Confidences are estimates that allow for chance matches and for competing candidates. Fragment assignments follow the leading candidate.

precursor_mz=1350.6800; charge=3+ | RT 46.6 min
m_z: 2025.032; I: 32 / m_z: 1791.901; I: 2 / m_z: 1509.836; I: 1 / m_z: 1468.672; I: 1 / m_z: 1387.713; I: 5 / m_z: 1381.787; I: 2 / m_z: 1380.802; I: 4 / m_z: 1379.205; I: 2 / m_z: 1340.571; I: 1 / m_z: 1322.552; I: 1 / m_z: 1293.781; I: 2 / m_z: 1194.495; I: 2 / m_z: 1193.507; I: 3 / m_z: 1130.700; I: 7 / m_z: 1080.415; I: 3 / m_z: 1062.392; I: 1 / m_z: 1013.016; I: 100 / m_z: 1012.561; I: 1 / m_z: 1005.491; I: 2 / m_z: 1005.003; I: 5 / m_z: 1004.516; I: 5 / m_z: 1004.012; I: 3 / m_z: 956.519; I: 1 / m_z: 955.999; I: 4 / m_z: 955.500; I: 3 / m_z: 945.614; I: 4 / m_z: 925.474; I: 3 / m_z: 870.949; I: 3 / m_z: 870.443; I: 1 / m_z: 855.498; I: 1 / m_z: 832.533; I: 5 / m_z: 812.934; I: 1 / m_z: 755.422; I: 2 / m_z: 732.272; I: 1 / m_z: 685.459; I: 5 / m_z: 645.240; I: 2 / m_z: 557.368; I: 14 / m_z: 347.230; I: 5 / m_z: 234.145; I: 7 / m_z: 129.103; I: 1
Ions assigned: 129.103 y1-H2O | 234.145 y2 | 347.230 y3 | 557.368 y5 | 685.459 y6 | 755.422 b8 | 812.934 y14²⁺ | 832.533 y7 | 870.443 y15²⁺ | 870.949 y15²⁺ isotope | 945.614 y8 | 955.500 y17²⁺ | 955.999 y17²⁺ isotope | 1004.012 y18-H2O²⁺ | 1004.516 b18-H2O²⁺ | 1005.003 b18-NH3²⁺ | 1013.016 y18²⁺ | 1130.700 y10 | 1380.802 y12 | 1509.836 y13 | 2025.032 y18
Candidates, best first:
- RDIGAGKGKYYAVN[Deamidated]FPMRDGIDDESYGQIFKPIISK - 55%
- RDIGAGKGKYYAVNFPMRDGIDDESYGQIFKPIISK via the M+1 peak - 35%
Protein: Histone deacetylase 2 (HDAC2, Q92769)
Position in protein: 213-248
Organism: Homo sapiens
Observed mass: 4049.018 Da

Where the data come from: The sample was sourced from Homo sapiens. Fragmentation was carried out by HCD.